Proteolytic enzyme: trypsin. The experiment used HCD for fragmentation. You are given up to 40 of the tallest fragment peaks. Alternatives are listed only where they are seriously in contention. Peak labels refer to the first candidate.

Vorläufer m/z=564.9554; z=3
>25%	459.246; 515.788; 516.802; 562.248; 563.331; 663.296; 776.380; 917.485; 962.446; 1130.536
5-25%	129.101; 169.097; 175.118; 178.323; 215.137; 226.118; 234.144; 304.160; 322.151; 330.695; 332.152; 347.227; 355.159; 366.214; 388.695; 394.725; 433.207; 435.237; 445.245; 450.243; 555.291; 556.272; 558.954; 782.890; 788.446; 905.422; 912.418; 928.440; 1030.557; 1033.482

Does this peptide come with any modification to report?
None.

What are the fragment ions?
175.118  y1
304.160  y2
433.207  y3
562.248  y4
663.296  y5
332.152  y5 2+
776.380  y6
388.695  y6 2+
905.422  y7
962.446  y8
1033.482  y9
1130.536  y10
782.890  y14 2+
450.243  b4
563.331  b5
330.695  b6 2+
366.214  b7 2+
788.446  b8
394.725  b8 2+
917.485  b9
459.246  b9 2+
515.788  b10 2+
558.954  p-H2O 3+
169.097  int. PA
226.118  int. PAG
322.151  int. PSH
355.159  int. PAGE
435.237  int. PSHL

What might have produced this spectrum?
{"KPSHLPAGELTEEER": "near certain, 99%"}

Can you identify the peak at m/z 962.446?
m/z 962.446 represents y8, namely the last 8 residues (GELTEEER), charge 1+.

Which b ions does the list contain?
b4, b5, b6, b7, b8, b9 and b10.

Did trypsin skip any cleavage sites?
No.